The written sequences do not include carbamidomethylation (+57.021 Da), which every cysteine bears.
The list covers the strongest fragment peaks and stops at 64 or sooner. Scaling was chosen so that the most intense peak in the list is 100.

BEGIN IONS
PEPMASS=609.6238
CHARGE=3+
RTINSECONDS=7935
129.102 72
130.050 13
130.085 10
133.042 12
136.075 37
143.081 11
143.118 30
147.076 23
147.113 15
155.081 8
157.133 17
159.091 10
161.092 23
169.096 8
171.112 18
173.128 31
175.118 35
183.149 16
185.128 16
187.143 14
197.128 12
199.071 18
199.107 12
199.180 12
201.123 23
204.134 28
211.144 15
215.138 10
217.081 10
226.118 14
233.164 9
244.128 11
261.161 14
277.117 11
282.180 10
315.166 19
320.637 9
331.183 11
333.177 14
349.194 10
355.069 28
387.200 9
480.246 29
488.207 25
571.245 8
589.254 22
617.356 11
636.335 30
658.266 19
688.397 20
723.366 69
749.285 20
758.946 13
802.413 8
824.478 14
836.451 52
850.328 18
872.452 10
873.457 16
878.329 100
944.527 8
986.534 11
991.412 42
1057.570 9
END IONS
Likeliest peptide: RESDTCEILSGVFEGK, 99%
Backbone bonds with an ion: 11 of 15
Fragment ions: y(1)+ at 147.113, y(2)+ at 204.134, y(3)+ at 333.177, y(4)+ at 480.246, y(6)+ at 636.335, y(7)+ at 723.366, y(8)+ at 836.451, b(4)+ at 488.207, b(5)+ at 589.254, b(6)+ at 749.285, b(7)+ at 878.329, b(8)+ at 991.412, y(1)-H2O+ at 129.102, y(1)-NH3+ at 130.085, y(3)-H2O+ at 315.166, b(5)-H2O+ at 571.245, int(SGV-H2O) at 226.118, int(SGV) at 244.128, immonium C(cam) at 133.042

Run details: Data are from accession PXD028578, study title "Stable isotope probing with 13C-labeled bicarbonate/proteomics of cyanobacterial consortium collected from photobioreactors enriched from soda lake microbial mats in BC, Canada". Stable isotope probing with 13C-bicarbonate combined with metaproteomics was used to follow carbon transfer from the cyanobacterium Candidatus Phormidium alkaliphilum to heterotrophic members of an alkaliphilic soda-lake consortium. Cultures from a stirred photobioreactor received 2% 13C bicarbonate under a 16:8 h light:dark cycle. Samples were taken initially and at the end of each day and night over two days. Experimental condition: organism: cyanobacterial consortium (Candidatus Phormidium alkaliphilum with heterotrophic bacteria); material: cell pellet; treatment: 13C-bicarbonate (2% 13C); setting: stirred photobioreactor, 16:8 h light:dark. Digestion: trypsin. The measurements used Q Exactive as the mass spectrometer and HCD for fragmentation.